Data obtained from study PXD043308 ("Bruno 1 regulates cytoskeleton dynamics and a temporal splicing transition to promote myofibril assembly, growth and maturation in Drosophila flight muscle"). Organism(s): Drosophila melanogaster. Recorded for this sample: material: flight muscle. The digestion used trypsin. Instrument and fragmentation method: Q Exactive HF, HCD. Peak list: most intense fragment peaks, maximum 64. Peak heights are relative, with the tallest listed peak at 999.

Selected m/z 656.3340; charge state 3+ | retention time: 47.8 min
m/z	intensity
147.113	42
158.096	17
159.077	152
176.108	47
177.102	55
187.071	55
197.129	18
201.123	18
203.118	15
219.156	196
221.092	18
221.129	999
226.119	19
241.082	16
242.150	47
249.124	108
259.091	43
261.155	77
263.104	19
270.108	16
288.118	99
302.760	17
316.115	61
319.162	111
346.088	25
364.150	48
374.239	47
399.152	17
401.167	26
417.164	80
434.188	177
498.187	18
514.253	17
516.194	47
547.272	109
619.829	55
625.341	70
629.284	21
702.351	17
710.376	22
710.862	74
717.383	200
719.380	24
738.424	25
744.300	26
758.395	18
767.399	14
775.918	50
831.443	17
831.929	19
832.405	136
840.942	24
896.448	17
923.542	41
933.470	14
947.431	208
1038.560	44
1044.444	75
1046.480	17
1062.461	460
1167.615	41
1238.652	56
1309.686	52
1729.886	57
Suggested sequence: TGEELQAAEDK[+57.0215]INHLNK
Confidence: 90%
Elemental formula: C82H135N25O31 | Matched intensity: 27% | Cleavages seen: 15 of 16 | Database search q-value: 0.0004 | Stretches of unproven order: N13-H14
Fragment assignments: y1+ (147.113) | b2+ (159.077) | y2+ (261.155) | b3-H2O+ (270.108) | b3+ (288.118) | internal-GEE (316.115) | y3+ (374.239) | b4-H2O+ (399.152) | b4+ (417.164) | y10++ (619.829) | y5+ (625.341) | y12-H2O++ (710.376) | y12-NH3++ (710.862) | y12++ (719.380) | y6+ (738.424) | y13-NH3++ (767.399) | y13++ (775.918) | y14-NH3++ (831.929) | y15-NH3++ (896.448) | y7+ (923.542) | y16++ (933.470) | y8+ (1038.560) | b10+ (1044.444) | y9+ (1167.615) | y10+ (1238.652) | y11+ (1309.686)